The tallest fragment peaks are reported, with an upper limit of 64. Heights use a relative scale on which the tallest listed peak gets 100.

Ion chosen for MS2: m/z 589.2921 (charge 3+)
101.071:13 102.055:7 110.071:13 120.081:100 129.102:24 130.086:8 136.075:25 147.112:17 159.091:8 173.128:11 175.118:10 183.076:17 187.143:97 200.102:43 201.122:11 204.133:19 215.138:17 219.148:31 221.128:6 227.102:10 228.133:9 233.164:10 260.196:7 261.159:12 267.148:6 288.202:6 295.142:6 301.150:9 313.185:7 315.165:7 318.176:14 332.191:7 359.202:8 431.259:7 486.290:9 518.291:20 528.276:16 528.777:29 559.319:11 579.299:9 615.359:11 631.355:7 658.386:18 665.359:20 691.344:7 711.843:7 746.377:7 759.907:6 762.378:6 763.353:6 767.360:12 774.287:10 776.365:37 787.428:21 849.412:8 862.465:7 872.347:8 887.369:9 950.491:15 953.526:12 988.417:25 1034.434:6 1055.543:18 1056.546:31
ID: TIEDRDEEIFSLNGK - almost certain, 99%
Matched intensity: 49%; Backbone bonds with an ion: 9 of 14; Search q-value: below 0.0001; Source protein: GRIP and coiled-coil domain-containing protein 2-like (LOC116301995, A0A6P8IJG5); Position in protein: 435-449; Order not shown by the fragments: T1-I2, D4-E8
Identified fragments: 102.055 = Imm-E; 120.081 = Imm-F; 129.102 = y1-H2O; 130.086 = y1-NH3; 147.112 = y1; 173.128 = internal SL-CO; 187.143 = a2; 201.122 = internal SL; 204.133 = y2; 215.138 = b2; 228.133 = internal LN; 233.164 = internal IF-CO; 261.159 = internal IF; 301.150 = y3-NH3; 315.165 = internal SLN; 318.176 = y3; 431.259 = y4; 518.291 = y5; 665.359 = y6; 711.843 = y12++; 767.360 = y13-H2O++; 776.365 = y13++; 988.417 = b8

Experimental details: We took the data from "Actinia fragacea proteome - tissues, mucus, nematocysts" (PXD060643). The origin of the sample is Actinia fragacea. Sample details: material: nematocysts; extract: SDT buffer protein extract, trypsin digest. The protease here was trypsin. Tandem mass spectra were obtained on Q Exactive HF.